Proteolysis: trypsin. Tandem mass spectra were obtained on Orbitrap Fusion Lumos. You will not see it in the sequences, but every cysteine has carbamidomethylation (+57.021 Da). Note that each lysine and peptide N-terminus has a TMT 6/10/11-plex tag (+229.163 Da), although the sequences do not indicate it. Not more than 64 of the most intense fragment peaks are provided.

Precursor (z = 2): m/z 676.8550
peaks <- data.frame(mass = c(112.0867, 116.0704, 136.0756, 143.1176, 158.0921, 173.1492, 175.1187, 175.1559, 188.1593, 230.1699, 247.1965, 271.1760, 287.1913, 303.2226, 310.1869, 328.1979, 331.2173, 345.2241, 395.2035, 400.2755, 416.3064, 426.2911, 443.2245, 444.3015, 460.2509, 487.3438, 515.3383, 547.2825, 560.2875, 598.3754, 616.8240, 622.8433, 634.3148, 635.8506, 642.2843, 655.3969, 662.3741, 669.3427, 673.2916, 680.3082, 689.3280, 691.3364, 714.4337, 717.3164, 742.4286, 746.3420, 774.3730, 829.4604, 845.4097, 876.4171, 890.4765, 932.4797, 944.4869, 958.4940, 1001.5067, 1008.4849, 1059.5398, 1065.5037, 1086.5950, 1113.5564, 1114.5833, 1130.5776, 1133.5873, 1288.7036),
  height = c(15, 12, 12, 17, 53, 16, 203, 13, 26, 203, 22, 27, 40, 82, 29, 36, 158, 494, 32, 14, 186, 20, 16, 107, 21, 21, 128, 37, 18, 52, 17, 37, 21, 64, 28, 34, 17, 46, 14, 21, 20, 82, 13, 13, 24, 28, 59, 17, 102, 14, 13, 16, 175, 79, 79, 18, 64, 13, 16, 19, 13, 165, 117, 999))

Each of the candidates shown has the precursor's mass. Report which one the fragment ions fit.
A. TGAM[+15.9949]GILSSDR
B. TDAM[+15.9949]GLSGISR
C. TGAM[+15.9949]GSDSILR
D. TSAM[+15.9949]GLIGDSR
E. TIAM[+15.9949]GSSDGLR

Option E. The number of matched b and y ions is 2 for A, 2 for B, 3 for C, 3 for D and 12 for E.

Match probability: 0.99
Assignments: y1 +R = 175.12 | y3 +GL = 345.22 | y4 +D = 460.25 | y5 +S = 547.28 | y6 +S = 634.31 | y7 +G = 691.34 | b1 +T = 331.22 | b2 +I = 444.30 | b3 +A = 515.34 | b4 +M[+15.9949] = 662.37 | b8 = 1008.48 | b9 +G = 1065.50 | y1-NH3 = 158.09 | y2-NH3 = 271.18 | y3-NH3 = 328.20 | y4-NH3 = 443.22 | y8-CH4SO = 774.37 | y9-CH4SO = 845.41 | y10-CH4SO = 958.49 | b2-H2O = 426.29 | b4-CH4SO = 598.38 | b5-CH4SO = 655.40 | b6-CH4SO = 742.43 | b7-CH4SO = 829.46 | b8-CH4SO = 944.49 | b9-CH4SO = 1001.51 | a1 = 303.22 | a2 = 416.31 | a3 = 487.34 | imm(R-NH3) = 112.09 | whole tag = 230.17